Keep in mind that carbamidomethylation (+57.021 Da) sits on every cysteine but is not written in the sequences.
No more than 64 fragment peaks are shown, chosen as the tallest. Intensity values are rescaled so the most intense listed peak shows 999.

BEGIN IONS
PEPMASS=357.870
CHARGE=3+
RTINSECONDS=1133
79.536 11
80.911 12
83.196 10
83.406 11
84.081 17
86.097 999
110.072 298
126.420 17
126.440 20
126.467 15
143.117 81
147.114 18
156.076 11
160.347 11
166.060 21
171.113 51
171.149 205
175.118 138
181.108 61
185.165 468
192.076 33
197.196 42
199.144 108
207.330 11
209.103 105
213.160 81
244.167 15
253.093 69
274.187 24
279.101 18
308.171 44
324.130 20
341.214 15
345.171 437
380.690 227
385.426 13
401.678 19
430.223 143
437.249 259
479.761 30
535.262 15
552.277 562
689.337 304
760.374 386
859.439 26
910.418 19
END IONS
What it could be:
  LVVAHDYVR	firm, 99%
Mods: none
Formula: C49H78N14O13
Theoretical neutral mass: 1070.5873 Da
Share of listed intensity explained: 93%
Species: Sordaria macrospora
Neutral mass: 1070.588 Da
Explained peaks:
ion	m/z
Imm-L/I	86.10
Imm-H	110.07
int VA-28	143.12
int VA	171.11
int VV-28	171.15
y1	175.12
int AH-28	181.11
a2	185.17
int VV	199.14
int AH	209.10
b2	213.16
int HD	253.09
y2	274.19
int VAH	308.17
int AHD	324.13
y5^2	345.17
y6^2	380.69
y7^2	430.22
y3	437.25
y8^2	479.76
y4	552.28
y5	689.34
y6	760.37
y7	859.44

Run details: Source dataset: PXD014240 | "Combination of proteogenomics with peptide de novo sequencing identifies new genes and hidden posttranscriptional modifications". Organism of origin: Sordaria macrospora. Sample conditions: strain: R19027 (wild type); genotype: wild type; genome: PRJNA391581; material: mycelium; time: 7 days; medium: BMM liquid medium; method: trypsin digestion, pH 8. Digestion was done with trypsin.